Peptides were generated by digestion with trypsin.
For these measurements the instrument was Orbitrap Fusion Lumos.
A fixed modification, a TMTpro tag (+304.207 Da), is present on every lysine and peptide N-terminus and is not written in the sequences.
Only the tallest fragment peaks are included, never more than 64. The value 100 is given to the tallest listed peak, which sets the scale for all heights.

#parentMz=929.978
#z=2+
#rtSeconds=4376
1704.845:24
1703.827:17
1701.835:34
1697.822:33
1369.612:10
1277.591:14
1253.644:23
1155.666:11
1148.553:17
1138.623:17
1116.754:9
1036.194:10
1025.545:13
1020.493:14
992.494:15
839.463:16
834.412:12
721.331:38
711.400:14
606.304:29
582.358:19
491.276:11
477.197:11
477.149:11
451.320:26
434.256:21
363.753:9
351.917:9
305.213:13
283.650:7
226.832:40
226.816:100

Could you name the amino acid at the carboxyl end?
K, that is, lysine.

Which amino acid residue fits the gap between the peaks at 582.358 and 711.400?
The two peaks differ by 129.042; this matches glutamate (E), residue mass 129.043.

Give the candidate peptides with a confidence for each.
EGN[Deamidated]DLWQEMK [confident]

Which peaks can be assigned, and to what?
mz,ion
451.320,y1
582.358,y2
711.400,y3
839.463,y4
1025.545,y5
1138.623,y6
1253.644,y7
434.256,b1
491.276,b2
606.304,b3
721.331,b4
834.412,b5
1020.493,b6
1148.553,b7
1277.591,b8
992.494,a6
305.213,cleaved tag

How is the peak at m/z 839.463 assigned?
m/z 839.463 is assigned as y4, that is, the last 4 residues (QEMK), charge 1+.

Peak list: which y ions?
y1, y2, y3, y4, y5, y6 and y7.

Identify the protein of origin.
ATP synthase subunit beta (atpD, Q6MGM7), residues 191 to 200.

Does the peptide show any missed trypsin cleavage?
The peptide contains none.